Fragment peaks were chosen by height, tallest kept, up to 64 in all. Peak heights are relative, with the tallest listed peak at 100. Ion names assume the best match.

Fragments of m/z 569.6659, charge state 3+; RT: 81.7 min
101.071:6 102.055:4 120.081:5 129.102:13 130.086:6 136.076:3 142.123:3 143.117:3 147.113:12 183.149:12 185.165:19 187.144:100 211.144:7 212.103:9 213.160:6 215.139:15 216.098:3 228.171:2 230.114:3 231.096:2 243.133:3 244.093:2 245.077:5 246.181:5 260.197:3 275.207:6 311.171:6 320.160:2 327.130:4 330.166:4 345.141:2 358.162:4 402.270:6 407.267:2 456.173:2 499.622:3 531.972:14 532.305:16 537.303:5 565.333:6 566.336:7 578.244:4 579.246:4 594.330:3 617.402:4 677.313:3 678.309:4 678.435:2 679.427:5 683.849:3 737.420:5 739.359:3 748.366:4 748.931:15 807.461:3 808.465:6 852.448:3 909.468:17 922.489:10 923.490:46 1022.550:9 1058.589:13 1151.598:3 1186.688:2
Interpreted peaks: 147.11 = y1, 260.20 = y2, 407.27 = y3, 617.40 = y5, 1058.59 = y9, 1186.69 = y10, 748.93 = y13^2, 499.62 = y13^3, 531.97 = y14^3, 211.14 = b2, 594.33 = b11^2, 129.10 = y1-H2O, 130.09 = y1-NH3, 183.15 = a2, 102.06 = Imm-E, 120.08 = Imm-F, 532.31 = y14^3 isotope
Call: LPPNVKPNETPIFLK - secure, 99%
PTMs: none
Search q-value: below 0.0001

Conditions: Proteins were proteolysed with trypsin. Peptide fragmentation: HCD.